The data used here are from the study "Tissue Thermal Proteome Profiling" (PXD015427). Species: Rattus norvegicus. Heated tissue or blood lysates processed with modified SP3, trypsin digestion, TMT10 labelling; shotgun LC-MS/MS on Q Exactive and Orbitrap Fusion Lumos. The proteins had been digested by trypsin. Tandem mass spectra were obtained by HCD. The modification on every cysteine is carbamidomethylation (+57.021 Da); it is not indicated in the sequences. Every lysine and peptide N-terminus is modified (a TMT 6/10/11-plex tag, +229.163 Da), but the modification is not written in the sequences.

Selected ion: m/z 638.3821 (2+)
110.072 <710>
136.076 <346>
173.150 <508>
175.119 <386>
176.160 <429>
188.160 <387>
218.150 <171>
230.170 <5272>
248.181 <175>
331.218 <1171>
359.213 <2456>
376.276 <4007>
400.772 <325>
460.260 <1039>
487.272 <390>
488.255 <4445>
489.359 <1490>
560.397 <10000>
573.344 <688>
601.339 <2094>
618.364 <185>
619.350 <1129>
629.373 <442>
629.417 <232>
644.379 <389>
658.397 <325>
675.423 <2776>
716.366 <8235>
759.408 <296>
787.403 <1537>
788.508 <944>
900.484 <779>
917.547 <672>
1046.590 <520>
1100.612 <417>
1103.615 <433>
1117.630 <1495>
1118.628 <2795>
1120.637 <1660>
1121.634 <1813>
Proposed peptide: EELDALK
Conf.: 99%
Also possible: none
Mass error: +0.7 ppm | Matched intensity: 77% | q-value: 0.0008 | Order not fixed by the main ion series: none
Peak labels: 230.170: whole tag, 331.218: a1+, 359.213: b1+, 376.276: y1+, 460.260: a2+, 488.255: b2+, 489.359: y2+, 560.397: y3+, 573.344: a3+, 601.339: b3+, 629.373: parent-H2O++, 658.397: y4-NH3+, 675.423: y4+, 716.366: b4+, 759.408: a5+, 787.403: b5+, 788.508: y5+, 900.484: b6+, 917.547: y6+